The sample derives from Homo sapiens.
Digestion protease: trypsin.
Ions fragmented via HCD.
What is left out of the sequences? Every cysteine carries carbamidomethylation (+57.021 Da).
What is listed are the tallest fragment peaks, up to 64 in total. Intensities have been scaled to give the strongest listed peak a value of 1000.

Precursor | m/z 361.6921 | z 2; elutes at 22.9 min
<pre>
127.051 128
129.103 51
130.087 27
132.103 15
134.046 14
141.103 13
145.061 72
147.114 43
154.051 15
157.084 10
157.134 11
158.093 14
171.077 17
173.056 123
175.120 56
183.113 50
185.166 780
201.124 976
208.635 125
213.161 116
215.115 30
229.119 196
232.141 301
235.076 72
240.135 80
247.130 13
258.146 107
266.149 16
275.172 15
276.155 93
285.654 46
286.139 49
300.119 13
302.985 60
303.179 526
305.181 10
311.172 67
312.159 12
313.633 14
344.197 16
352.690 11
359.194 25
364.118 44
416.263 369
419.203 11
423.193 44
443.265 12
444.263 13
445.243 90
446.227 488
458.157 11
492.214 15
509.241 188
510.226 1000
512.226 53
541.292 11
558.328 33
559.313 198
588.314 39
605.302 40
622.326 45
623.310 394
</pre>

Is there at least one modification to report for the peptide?
The answer is yes: oxidation on M4.

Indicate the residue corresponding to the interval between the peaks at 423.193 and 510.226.
A difference of 87.033 is observed; it matches serine (S), residue mass 87.032.

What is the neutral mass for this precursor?
A neutral mass of 721.370 Da follows from (m/z − 1.00728) × 2.

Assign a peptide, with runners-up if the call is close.
VISM[Oxidation]EK - almost certain, 98%

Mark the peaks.
510.226,y(4)
185.166,a(2)
446.227,y(4)-64
623.310,y(5)
559.313,y(5)-64
213.161,b(2)
258.146,y(2)-18
276.155,y(2)
129.103,y(1)-18
423.193,y(3)
364.118,SM[Oxidation]E internal
147.114,y(1)
605.302,y(5)-18
130.087,y(1)-17
359.194,y(3)-64
492.214,y(4)-18
312.159,y(5)(2+)
352.690,precursor-18(2+)

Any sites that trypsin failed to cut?
No missed sites.